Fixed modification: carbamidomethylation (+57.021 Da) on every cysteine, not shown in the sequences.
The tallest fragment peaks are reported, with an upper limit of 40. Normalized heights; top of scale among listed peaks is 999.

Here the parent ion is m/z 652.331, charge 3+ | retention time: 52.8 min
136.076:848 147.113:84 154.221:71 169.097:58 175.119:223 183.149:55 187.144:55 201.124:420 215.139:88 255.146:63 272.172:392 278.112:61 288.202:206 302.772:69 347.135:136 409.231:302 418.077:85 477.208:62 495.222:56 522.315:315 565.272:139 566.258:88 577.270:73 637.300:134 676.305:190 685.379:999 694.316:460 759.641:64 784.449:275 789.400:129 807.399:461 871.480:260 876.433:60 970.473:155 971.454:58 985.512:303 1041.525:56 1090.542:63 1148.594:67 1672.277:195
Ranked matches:
#1 ELHDAAGIYNSVYLHPR: 0.99
PTMs: none | Share of listed intensity explained: 71% | Cleavages seen: 13 of 16 | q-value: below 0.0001
Peaks accounted for:
136.076 848 Imm-Y
147.113 84 ?
154.221 71 ?
169.097 58 ?
175.119 223 y1
183.149 55 ?
187.144 55 ?
201.124 420 ?
215.139 88 a2
255.146 63 y2-NH3
272.172 392 y2
278.112 61 int(YN)
288.202 206 ?
302.772 69 ?
347.135 136 ?
409.231 302 y3
418.077 85 ?
477.208 62 b4-H2O
495.222 56 b4
522.315 315 y4
565.272 139 ?
566.258 88 b5
577.270 73 b11-H2O^2
637.300 134 b6
676.305 190 b7-H2O
685.379 999 y5
694.316 460 b7
759.641 64 ?
784.449 275 y6
789.400 129 ?
807.399 461 b8
871.480 260 y7
876.433 60 ?
970.473 155 b9
971.454 58 ?
985.512 303 ?
1041.525 56 ?
1090.542 63 ?
1148.594 67 y9
1672.277 195 ?

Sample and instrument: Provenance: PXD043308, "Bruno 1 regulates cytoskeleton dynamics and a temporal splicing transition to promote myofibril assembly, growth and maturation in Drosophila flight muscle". In terms of species, the sample is from Drosophila melanogaster. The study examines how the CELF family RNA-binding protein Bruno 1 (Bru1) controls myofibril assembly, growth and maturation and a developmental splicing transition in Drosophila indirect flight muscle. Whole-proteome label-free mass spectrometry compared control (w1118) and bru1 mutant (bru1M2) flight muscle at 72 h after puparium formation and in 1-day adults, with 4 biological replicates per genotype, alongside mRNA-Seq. Sample details: material: flight muscle. Protease: trypsin. MS instrument: Q Exactive HF | fragmentation: HCD.